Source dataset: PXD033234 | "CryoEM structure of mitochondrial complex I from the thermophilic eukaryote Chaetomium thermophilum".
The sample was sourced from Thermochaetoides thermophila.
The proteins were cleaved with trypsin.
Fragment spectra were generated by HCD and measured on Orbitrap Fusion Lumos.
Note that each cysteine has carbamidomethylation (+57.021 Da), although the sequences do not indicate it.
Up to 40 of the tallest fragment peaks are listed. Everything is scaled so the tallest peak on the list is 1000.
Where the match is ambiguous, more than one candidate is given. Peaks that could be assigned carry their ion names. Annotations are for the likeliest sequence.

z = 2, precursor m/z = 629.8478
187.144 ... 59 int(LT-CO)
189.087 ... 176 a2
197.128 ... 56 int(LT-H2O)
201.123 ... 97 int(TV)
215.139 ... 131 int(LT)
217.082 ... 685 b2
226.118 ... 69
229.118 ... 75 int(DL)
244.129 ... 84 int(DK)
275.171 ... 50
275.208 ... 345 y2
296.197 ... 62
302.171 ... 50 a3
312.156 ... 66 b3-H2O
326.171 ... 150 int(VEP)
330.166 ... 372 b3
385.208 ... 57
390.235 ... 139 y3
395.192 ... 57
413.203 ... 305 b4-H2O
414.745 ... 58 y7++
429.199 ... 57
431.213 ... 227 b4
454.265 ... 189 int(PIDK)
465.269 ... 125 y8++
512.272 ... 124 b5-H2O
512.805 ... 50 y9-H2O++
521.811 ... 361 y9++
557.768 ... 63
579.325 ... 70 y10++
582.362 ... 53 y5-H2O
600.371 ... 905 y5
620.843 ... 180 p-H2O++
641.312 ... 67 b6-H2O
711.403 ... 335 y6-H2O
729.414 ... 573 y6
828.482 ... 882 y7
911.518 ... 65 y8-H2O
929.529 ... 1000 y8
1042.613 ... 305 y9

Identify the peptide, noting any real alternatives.
TDLTVEPIDKK (high, 99%)

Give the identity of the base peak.
That peak, m/z 929.529, is y8: the last 8 residues (TVEPIDKK), charge 1+.

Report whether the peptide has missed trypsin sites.
1 (after K10).